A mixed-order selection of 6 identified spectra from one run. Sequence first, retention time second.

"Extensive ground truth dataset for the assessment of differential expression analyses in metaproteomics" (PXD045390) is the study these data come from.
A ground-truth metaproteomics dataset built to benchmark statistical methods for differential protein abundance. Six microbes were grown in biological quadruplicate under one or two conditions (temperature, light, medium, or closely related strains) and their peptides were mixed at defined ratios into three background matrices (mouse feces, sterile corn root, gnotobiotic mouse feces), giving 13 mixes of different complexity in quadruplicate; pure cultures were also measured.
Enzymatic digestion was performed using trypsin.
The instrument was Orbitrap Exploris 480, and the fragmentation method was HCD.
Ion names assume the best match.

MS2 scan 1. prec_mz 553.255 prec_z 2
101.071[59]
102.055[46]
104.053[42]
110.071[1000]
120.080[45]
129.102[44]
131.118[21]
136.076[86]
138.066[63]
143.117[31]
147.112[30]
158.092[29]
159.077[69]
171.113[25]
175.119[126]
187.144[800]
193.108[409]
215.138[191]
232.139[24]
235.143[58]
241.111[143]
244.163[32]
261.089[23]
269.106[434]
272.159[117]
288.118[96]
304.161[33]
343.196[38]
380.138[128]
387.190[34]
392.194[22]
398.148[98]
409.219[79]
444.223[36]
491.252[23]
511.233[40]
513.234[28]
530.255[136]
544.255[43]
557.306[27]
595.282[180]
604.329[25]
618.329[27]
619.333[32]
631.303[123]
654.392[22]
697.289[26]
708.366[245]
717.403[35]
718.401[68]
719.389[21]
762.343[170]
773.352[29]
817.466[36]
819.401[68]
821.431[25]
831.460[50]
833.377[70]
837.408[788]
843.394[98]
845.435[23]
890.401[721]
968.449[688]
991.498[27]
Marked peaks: 102.055 -> E immonium | 104.053 -> M immonium | 110.071 -> H immonium | 120.080 -> F immonium | 143.117 -> IG-CO internal | 158.092 -> y1-NH3 | 171.113 -> IG internal | 175.119 -> y1 | 241.111 -> a2 | 261.089 -> ME internal | 269.106 -> b2 | 380.138 -> b3-H2O | 392.194 -> y3-NH3 | 398.148 -> b3 | 409.219 -> y3 | 511.233 -> b4 | 544.255 -> prec-H2O²⁺ | 595.282 -> y5 | 697.289 -> b6 | 708.366 -> y6 | 819.401 -> y7-H2O | 837.408 -> y7 | 968.449 -> y8
Hits:
1. HMEIGESFR (fairly confident)
Looks chimeric with: TLGAMTPEER [z=2] - 215.138 -> b2 | 272.159 -> b3 | 304.161 -> y2 | 343.196 -> b4 | 530.255 -> y4 | 631.303 -> y5 | 762.343 -> y6 | 833.377 -> y7 | 890.401 -> y8
Retention time: 52.0 min

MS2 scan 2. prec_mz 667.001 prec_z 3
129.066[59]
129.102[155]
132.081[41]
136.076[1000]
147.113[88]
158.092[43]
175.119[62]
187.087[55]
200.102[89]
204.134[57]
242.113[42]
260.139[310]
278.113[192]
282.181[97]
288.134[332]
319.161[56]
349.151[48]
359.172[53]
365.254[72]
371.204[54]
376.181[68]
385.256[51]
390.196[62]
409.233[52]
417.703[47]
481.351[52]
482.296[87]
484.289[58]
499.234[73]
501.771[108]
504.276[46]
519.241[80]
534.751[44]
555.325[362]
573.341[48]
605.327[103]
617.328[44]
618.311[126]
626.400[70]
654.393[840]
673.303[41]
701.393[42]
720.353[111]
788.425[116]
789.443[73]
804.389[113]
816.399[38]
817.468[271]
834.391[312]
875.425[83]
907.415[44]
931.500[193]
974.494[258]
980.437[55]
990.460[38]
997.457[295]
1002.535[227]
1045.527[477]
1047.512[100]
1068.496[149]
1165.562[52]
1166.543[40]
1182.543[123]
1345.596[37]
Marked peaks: 129.102 -> y1-H2O | 136.076 -> Y immonium | 147.113 -> y1 | 278.113 -> YN internal | 349.151 -> YNA internal | 371.204 -> b3 | 376.181 -> y3 | 409.233 -> b7²⁺ | 417.703 -> y7²⁺ | 484.289 -> b4 | 499.234 -> y8²⁺ | 501.771 -> b9²⁺ | 504.276 -> y4 | 534.751 -> y9²⁺ | 555.325 -> b5 | 605.327 -> y5 | 626.400 -> a6 | 654.393 -> b6 | 673.303 -> y11²⁺ | 720.353 -> y6 | 834.391 -> y7 | 931.500 -> b8 | 980.437 -> y8-NH3 | 997.457 -> y8 | 1002.535 -> b9 | 1068.496 -> y9 | 1182.543 -> y10 | 1345.596 -> y11
Hits:
1. RVDLAVYNAYNDTKNDK (confident)
Looks chimeric with: TWAGESQSTPLR [z=2] - 175.119 -> y1 | 288.134 -> b2 | 359.172 -> b3 | 385.256 -> y3 | 701.393 -> y6 | 788.425 -> y7 | 974.494 -> y9 | 1045.527 -> y10
Retention time: 59.0 min

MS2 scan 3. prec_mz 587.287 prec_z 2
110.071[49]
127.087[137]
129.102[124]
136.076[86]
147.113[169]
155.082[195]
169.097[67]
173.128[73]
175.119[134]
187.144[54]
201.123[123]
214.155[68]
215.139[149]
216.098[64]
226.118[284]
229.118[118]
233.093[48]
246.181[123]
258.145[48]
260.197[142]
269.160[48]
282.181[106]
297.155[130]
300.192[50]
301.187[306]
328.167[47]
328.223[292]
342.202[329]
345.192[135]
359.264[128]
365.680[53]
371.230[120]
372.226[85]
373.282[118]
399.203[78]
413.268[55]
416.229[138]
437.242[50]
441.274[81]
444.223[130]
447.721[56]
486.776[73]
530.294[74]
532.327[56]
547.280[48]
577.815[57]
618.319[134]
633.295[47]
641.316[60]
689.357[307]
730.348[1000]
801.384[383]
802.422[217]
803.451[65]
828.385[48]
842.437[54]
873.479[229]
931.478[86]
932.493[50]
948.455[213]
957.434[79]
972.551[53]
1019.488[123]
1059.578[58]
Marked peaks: 127.087 -> a2 | 155.082 -> b2 | 175.119 -> y1 | 226.118 -> b3 | 365.680 -> y7²⁺ | 416.229 -> a5 | 444.223 -> b5 | 633.295 -> y6 | 730.348 -> y7 | 801.384 -> y8 | 948.455 -> y9 | 1019.488 -> y10
Hits:
1. GPAFAPANDASR (confident)
Looks chimeric with: ISVAIAAEKDR [z=2] - 201.123 -> b2 | 300.192 -> b3 | 371.230 -> b4 | 547.280 -> y4 | 618.319 -> y5 | 689.357 -> y6 | 873.479 -> y8 | 972.551 -> y9 | 1059.578 -> y10
Retention time: 49.3 min

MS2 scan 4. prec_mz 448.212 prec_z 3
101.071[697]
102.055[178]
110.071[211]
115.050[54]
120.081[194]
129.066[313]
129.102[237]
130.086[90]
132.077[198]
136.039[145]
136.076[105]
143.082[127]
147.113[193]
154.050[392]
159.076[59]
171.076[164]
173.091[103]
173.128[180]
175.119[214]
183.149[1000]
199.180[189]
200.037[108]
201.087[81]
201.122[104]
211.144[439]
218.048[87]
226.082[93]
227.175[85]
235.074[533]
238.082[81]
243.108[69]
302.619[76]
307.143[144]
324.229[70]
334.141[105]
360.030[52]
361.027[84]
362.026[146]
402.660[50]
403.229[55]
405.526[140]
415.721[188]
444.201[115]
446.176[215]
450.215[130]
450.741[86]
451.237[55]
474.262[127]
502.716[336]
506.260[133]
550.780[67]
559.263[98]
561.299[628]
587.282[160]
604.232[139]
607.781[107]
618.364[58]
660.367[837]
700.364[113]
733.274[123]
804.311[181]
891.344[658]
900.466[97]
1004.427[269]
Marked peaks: 101.071 -> a2 | 102.055 -> E immonium | 110.071 -> H immonium | 129.066 -> b2 | 129.102 -> y1-H2O | 130.086 -> y1-NH3 | 147.113 -> y1 | 302.619 -> y4²⁺ | 307.143 -> y2 | 324.229 -> PII internal | 402.660 -> y6²⁺ | 405.526 -> y10³⁺ | 444.201 -> y3 | 446.176 -> y7²⁺ | 502.716 -> y8²⁺ | 559.263 -> y9²⁺ | 604.232 -> y4 | 607.781 -> y10²⁺ | 733.274 -> y5 | 804.311 -> y6 | 891.344 -> y7 | 1004.427 -> y8
Hits:
1. GAPIISAEC[Carbamidomethyl]HC[Carbamidomethyl]K (confident)
Looks chimeric with: SM[Oxidation]VSAVER [z=2] - 175.119 -> y1 | 235.074 -> b2 | 334.141 -> b3 | 403.229 -> y3 | 561.299 -> y5 | 660.367 -> y6
Retention time: 42.7 min

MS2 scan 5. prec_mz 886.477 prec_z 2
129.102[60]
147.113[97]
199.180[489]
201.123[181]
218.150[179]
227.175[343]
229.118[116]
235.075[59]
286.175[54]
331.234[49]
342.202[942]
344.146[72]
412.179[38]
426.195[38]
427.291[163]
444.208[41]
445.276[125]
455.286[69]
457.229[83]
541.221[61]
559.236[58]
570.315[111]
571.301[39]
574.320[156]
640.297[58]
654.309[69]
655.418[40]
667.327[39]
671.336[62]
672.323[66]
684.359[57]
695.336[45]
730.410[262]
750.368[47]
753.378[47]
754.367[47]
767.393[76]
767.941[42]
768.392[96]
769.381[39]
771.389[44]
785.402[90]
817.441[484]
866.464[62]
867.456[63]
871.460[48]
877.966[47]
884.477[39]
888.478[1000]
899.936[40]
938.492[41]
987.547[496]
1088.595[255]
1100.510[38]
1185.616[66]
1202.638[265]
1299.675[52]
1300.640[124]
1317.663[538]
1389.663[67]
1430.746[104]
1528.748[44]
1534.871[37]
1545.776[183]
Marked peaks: 129.102 -> y1-H2O | 147.113 -> y1 | 199.180 -> a2 | 201.123 -> y2-NH3 | 218.150 -> y2 | 227.175 -> b2 | 229.118 -> LD internal | 331.234 -> y3 | 342.202 -> b3 | 344.146 -> DID internal | 427.291 -> a4 | 444.208 -> IDNT internal | 445.276 -> y4 | 455.286 -> b4 | 457.229 -> LDID internal | 570.315 -> b5 | 574.320 -> y5 | 667.327 -> b6-NH3 | 684.359 -> b6 | 730.410 -> y7 | 767.393 -> b7-H2O | 785.402 -> b7 | 817.441 -> y8 | 866.464 -> b8-H2O | 877.966 -> prec-NH3²⁺ | 884.477 -> b8 | 888.478 -> y9 | 987.547 -> y10 | 1088.595 -> y11 | 1185.616 -> y12-NH3 | 1202.638 -> y12 | 1300.640 -> y13-NH3 | 1317.663 -> y13 | 1430.746 -> y14 | 1528.748 -> y15-NH3 | 1545.776 -> y15
Hits:
1. LLDIDNTVASGVENIAK (confident)
Retention time: 109.7 min

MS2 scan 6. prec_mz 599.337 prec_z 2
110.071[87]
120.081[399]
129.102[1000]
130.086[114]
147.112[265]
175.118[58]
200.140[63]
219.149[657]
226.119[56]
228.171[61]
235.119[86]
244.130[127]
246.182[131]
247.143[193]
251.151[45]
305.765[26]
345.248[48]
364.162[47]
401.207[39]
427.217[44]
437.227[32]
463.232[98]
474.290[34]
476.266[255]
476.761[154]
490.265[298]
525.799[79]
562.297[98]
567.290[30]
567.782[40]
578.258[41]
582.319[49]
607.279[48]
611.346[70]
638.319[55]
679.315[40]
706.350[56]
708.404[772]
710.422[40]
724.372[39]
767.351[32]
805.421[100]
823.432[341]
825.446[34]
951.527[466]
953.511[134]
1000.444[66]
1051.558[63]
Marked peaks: 110.071 -> H immonium | 120.081 -> F immonium | 129.102 -> y1-H2O | 130.086 -> y1-NH3 | 147.112 -> y1 | 219.149 -> a2 | 228.171 -> y2-H2O | 235.119 -> PH internal | 244.130 -> KD internal | 246.182 -> y2 | 247.143 -> b2 | 345.248 -> y3 | 364.162 -> PHE internal | 427.217 -> b7²⁺ | 463.232 -> PHEV internal | 474.290 -> y4 | 476.266 -> y8²⁺ | 490.265 -> b4 | 525.799 -> y9²⁺ | 562.297 -> PHEVV internal | 611.346 -> y5 | 708.404 -> y6 | 724.372 -> b6 | 805.421 -> y7-H2O | 823.432 -> y7 | 951.527 -> y8 | 1051.558 -> b9
Hits:
1. FVKDPHEVVK (confident)
Retention time: 39.7 min